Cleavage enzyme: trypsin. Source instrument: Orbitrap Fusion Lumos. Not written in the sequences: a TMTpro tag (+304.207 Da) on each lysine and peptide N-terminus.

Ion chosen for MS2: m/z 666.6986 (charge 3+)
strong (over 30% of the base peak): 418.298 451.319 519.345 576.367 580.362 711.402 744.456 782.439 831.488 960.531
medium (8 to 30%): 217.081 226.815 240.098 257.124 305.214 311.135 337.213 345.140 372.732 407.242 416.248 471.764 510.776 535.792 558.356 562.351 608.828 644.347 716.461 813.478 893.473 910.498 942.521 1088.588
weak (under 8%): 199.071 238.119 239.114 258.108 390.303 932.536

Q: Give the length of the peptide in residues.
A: The peptide is 13 residues long.

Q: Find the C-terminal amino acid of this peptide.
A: Lysine (K)

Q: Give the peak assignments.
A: 451.32 y1+ +K; 580.36 y2+ +E; 711.40 y3+ +M; 782.44 y4+ +A; 910.50 y5+ +Q; 418.30 b1+ +L; 519.35 b2+ +T; 576.37 b3+ +G; 744.46 b5+ +PA; 831.49 b6+ +S; 960.53 b7+ +E; 1088.59 b8+ +Q; 562.35 y2-H2O+; 893.47 y5-NH3+; 510.78 y6-H2O++; 558.36 b3-H2O+; 813.48 b6-H2O+; 942.52 b7-H2O+; 390.30 a1+; 716.46 a5+; 932.54 a7+; 199.07 int(SE-H2O); 217.08 int(SE); 240.10 int(EQ-H2O); 257.12 int(QQ); 258.11 int(EQ); 345.14 int(SEQ); 305.21 whole tag

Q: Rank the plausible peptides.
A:
  LTGPASEQQAMEK (0.99)

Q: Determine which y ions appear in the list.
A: y1, y2, y3, y4 and y5.

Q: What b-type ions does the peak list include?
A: b1, b2, b3, b5, b6, b7 and b8.

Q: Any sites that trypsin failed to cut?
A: No, none.

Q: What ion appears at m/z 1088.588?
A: m/z 1088.588: b8+, the first 8 residues (LTGPASEQ), charge 1+.